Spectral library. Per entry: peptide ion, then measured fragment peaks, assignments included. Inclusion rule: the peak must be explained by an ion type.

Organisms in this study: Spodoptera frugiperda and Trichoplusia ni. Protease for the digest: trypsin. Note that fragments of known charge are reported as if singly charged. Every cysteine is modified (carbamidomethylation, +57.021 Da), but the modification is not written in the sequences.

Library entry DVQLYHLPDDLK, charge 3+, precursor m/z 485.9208
129.102 -> I=19.1 y1-18
130.086 -> I=6.8 y1-17
136.076 -> I=7.2 imm Y
147.113 -> I=23.8 y1
187.108 -> I=100.0 a2
214.155 -> I=10.4 internal-QL-28
215.102 -> I=11.6 b2
242.150 -> I=2.5 internal-QL
251.150 -> I=7.1 internal-HL
260.197 -> I=33.7 y2
301.131 -> I=7.3 internal-YH
328.116 -> I=8.9 internal-PDD
343.159 -> I=2.6 b3
375.227 -> I=6.2 y3
414.214 -> I=16.5 internal-LYH
441.198 -> I=6.5 internal-LPDD
500.761 -> I=7.2 y8^2
587.303 -> I=46.0 y5
700.389 -> I=19.8 y6
837.452 -> I=29.3 y7
1000.516 -> I=12.3 y8
1223.636 -> I=17.2 y10-18
ID confidence: 99%

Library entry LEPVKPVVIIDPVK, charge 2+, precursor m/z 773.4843
129.102 -> I=23.5 y1-18
130.086 -> I=2.9 y1-17
147.113 -> I=8.3 y1
169.134 -> I=24.8 internal-PV-28
197.129 -> I=21.1 internal-PV
215.139 -> I=11.6 a2
228.170 -> I=4.1 y2-18
243.134 -> I=10.2 b2
246.182 -> I=1.5 y2
296.197 -> I=7.2 internal-PVV
325.223 -> I=20.3 y3-18
340.188 -> I=3.6 b3
343.234 -> I=26.0 y3
409.280 -> I=6.3 internal-PVVI
439.258 -> I=1.2 b4
458.262 -> I=6.8 y4
522.365 -> I=1.6 internal-PVVII
571.348 -> I=6.6 y5
620.417 -> I=3.2 internal-PVKPVV
637.391 -> I=9.8 internal-PVVIID
684.430 -> I=4.0 y6
716.948 -> I=1.2 y13^2
765.485 -> I=7.9 y7-18
783.503 -> I=5.6 y7
862.535 -> I=1.0 b8
961.611 -> I=12.5 y9-18
979.620 -> I=100.0 y9
1107.718 -> I=23.3 y10
1203.746 -> I=8.4 b11
1206.780 -> I=4.4 y11
1303.838 -> I=60.6 y12
1414.866 -> I=5.3 y13-18
ID confidence: 99%

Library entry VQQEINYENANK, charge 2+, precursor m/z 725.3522
129.102 -> I=18.4 y1-18
147.114 -> I=13.7 y1
200.140 -> I=17.8 a2
211.108 -> I=54.2 b2-17
228.135 -> I=100.0 b2
230.112 -> I=14.1 internal-QE-28
258.109 -> I=18.1 internal-QE
261.156 -> I=28.5 y2
332.193 -> I=16.8 y3
446.238 -> I=57.6 y4
575.283 -> I=57.6 y5
666.805 -> I=16.9 y11-18^2
738.345 -> I=29.4 y6
852.387 -> I=93.2 y7
965.474 -> I=83.3 y8
1094.506 -> I=56.0 y9
1205.547 -> I=93.8 y10-17
1222.568 -> I=69.2 y10
ID confidence: 99%

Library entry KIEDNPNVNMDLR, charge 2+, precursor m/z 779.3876
288.203 -> I=47.7 y2
583.279 -> I=10.9 b5-17
958.476 -> I=100.0 y8
1072.528 -> I=17.4 y9
1187.539 -> I=18.1 y10
1316.595 -> I=45.1 y11
1429.686 -> I=12.6 y12
ID confidence: 99%

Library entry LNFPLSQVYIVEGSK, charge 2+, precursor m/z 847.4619
120.081 -> I=7.3 imm F
129.102 -> I=1.9 y1-18
136.076 -> I=1.0 imm Y
147.113 -> I=2.4 y1
183.149 -> I=14.8 internal-PL-28
200.140 -> I=6.5 a2
211.108 -> I=8.1 b2-17
211.144 -> I=8.4 internal-PL
216.099 -> I=2.4 internal-SQ
217.133 -> I=3.8 internal-FP-28
228.135 -> I=62.0 b2
245.128 -> I=5.0 internal-FP
280.167 -> I=1.8 internal-PLS-18
291.167 -> I=9.3 y3
298.177 -> I=4.5 internal-PLS
315.167 -> I=3.5 internal-SQV
358.175 -> I=3.0 b3-17
375.203 -> I=6.4 b3
391.199 -> I=1.9 internal-QVY
402.198 -> I=3.4 y4-18
420.210 -> I=9.7 y4
426.235 -> I=12.3 internal-PLSQ
445.248 -> I=1.1 internal-FPLS
455.228 -> I=2.4 b4-17
478.231 -> I=2.8 internal-SQVY
519.278 -> I=15.3 y5
525.302 -> I=9.2 internal-PLSQV
632.363 -> I=10.7 y6
644.379 -> I=1.3 a6
672.370 -> I=2.3 b6
688.370 -> I=13.8 internal-PLSQVY
795.425 -> I=28.8 y7
894.493 -> I=17.0 y8
1005.533 -> I=2.7 y9-17
1022.555 -> I=13.9 y9
1091.572 -> I=4.1 y10-18
1109.583 -> I=51.6 y10
1222.668 -> I=22.2 y11
1301.705 -> I=8.6 y12-18
1319.721 -> I=100.0 y12
1466.792 -> I=11.4 y13
ID confidence: 99%